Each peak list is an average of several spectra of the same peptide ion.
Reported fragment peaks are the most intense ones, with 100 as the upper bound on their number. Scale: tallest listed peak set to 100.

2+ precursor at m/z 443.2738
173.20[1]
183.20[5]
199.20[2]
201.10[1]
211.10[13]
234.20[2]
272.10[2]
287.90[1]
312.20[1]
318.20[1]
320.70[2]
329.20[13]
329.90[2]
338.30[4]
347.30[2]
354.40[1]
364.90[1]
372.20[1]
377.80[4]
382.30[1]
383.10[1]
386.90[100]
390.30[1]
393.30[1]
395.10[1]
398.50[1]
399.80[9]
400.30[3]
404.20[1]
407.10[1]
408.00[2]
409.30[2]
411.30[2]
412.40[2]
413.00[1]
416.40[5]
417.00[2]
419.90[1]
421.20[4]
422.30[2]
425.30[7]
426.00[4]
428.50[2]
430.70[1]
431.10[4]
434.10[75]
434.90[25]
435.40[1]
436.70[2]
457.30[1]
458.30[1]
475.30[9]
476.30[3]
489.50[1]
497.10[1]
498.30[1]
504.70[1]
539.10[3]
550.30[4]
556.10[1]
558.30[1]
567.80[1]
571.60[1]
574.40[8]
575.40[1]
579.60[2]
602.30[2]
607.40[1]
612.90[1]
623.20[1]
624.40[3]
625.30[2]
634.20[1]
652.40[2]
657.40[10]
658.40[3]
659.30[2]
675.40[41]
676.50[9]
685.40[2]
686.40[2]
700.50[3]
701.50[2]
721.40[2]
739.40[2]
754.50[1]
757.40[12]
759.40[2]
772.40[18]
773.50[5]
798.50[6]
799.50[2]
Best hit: LPTVQLSK
Assignment confidence: near certain
Modified residues: none | Elemental formula: C40H72N10O12 | Protein match: Actin cytoskeleton-regulatory complex protein pan1 (pan1, Q10172) | Protein positions: 313-320
Labelled peaks:
mz,ion
183.20,a2
211.10,b2
234.20,y2
329.20,y3-H2O or y6-H2O++
338.30,y6++
347.30,y3
386.90,y7++
434.10,precursor-H2O++
475.30,y4
476.30,y4 M+1
574.40,y5
575.40,y5 M+1
624.40,a6
657.40,y6-H2O
675.40,y6
676.50,y6 M+1
772.40,y7
773.50,y7 M+1

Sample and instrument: Source species: Schizosaccharomyces pombe. Ion dissociation was performed by CID. Fragment tolerance: 0.5 m/z.